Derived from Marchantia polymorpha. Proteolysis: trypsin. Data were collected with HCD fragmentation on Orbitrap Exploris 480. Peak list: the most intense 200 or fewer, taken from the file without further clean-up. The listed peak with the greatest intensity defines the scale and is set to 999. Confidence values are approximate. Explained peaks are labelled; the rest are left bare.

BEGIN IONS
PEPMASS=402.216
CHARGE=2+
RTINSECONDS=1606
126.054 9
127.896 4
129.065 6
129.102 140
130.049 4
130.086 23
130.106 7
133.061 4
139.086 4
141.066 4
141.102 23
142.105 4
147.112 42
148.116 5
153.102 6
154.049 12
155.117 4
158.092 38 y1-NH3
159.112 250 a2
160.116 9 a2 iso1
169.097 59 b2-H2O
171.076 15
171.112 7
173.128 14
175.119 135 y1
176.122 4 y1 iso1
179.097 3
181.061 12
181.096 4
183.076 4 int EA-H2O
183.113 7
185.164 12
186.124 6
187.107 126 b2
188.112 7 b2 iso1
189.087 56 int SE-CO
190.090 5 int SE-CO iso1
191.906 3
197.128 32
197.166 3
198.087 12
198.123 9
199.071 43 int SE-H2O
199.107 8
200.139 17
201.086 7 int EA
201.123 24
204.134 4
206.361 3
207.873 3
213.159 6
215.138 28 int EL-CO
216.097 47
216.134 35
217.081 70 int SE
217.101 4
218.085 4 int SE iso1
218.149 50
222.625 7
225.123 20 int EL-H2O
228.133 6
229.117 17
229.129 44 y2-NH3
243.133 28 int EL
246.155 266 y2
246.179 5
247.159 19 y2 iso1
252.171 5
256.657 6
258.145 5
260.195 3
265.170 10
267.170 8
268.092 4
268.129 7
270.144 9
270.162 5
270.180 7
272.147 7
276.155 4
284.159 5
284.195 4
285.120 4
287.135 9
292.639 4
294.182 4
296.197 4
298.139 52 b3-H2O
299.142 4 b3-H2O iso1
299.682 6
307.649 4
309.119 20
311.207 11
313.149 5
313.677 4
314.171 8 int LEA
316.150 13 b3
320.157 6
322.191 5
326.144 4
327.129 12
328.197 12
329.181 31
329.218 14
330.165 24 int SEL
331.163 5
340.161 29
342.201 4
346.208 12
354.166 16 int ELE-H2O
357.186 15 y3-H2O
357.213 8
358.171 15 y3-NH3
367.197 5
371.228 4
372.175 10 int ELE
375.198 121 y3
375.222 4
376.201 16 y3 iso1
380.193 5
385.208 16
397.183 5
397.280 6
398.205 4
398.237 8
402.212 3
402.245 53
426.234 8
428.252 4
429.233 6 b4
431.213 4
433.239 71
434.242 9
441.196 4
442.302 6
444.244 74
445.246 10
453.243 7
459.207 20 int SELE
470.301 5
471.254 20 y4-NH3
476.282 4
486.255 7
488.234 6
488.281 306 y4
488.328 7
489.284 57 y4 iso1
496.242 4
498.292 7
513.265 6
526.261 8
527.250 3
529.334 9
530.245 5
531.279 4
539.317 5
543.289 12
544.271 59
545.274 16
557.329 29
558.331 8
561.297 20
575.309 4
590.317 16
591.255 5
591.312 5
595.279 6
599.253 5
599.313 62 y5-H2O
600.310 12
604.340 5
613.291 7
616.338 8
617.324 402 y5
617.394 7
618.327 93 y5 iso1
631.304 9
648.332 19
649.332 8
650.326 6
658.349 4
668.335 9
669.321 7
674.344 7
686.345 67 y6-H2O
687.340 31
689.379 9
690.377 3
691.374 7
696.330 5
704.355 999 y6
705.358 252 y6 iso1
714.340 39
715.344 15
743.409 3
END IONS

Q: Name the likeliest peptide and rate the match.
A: VSELEAR (confidence 99%)

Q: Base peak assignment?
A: The ion y6 gives the peak at m/z 704.355; it corresponds to the last 6 residues (SELEAR), charge 1+.

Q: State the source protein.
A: Uncharacterized protein (AXG93_3256s1110, A0A176VM78), residues 540 to 546 (not unique: other genes encoding it, 1).

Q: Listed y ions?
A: y1, y2, y3, y4, y5 and y6.